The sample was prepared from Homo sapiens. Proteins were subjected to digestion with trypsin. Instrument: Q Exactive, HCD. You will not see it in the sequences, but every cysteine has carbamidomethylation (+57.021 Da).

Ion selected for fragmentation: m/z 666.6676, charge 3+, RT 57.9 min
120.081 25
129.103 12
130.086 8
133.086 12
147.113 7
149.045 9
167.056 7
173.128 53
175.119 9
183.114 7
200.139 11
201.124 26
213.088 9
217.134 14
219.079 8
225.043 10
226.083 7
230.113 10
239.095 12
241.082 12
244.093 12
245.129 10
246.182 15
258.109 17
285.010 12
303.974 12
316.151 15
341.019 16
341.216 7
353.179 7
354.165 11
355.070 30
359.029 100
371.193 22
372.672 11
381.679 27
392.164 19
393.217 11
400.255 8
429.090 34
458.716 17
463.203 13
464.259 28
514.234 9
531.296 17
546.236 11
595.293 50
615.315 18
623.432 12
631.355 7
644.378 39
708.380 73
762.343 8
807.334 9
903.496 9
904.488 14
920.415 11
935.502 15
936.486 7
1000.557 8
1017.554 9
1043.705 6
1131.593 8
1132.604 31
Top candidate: QELPFM[Oxidation]ATENIIMAM[Oxidation]VK 99%
Mods: oxidation on M6 and oxidation on M15 | Formula: C87H144N20O27S3 | Monoisotopic mass: 1996.9672 Da | Precursor mass error: +6.9 ppm | Matched intensity: 42% | Backbone bonds with an ion: 11 of 16 | Source protein: Adenylosuccinate lyase (ADSL, P30566) | Protein positions: 375-391 | Species: Homo sapiens
Annotated peaks: 708.380 [y6], 595.293 [y5], 644.378 [y6-CH4SO], 464.259 [y4], 120.081 [imm(F)], 371.193 [b3], 392.164 [internal PFM[Oxidation]], 615.315 [b5], 258.109 [b2], 531.296 [y5-CH4SO], 246.182 [y2], 935.502 [y8], 463.203 [internal PFM[Oxidation]A], 129.103 [y1-H2O], 241.082 [b2-NH3], 354.165 [b3-NH3], 393.217 [y3], 230.113 [a2], 762.343 [b6], 130.086 [y1-NH3], 1000.557 [y9-CH4SO], 400.255 [y4-CH4SO], 147.113 [y1], 341.216 [internal NII], 353.179 [b3-H2O]